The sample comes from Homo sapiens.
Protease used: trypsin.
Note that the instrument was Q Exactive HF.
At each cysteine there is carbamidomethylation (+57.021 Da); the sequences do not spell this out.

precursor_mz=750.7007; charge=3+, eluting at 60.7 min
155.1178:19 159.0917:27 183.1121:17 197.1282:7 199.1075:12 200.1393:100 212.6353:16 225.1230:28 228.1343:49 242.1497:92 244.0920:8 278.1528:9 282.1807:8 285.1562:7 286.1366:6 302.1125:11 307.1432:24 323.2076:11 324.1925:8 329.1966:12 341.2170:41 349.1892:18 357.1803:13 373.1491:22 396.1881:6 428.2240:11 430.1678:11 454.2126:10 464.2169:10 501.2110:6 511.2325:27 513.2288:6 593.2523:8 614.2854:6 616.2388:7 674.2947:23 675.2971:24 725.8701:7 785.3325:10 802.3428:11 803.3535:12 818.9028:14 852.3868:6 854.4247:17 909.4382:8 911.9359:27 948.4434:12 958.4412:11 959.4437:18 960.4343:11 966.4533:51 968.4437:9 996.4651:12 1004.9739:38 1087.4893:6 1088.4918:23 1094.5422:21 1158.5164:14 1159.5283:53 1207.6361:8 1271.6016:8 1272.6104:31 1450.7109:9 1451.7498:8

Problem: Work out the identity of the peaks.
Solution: 278.1528 y2; 349.1892 y3; 464.2169 y4; 593.2523 y5; 909.4382 y8; 966.4533 y9; 1094.5422 y10; 1207.6361 y11; 1450.7109 y13; 725.8701 y13++; 818.9028 y14++; 854.4247 y15++; 911.9359 y16++; 1004.9739 y17++; 242.1497 b2; 428.2240 b3; 614.2854 b5; 396.1881 y7-NH3++; 948.4434 y9-H2O; 996.4651 y17-NH3++; 225.1230 b2-NH3; 513.2288 b8-H2O++; 373.1491 int(WDA); 501.2110 int(AWNE); 159.0917 imm. W

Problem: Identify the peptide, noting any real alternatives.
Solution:
- AK[+42.0106]WDAWNELKGTSKEDAMK	99%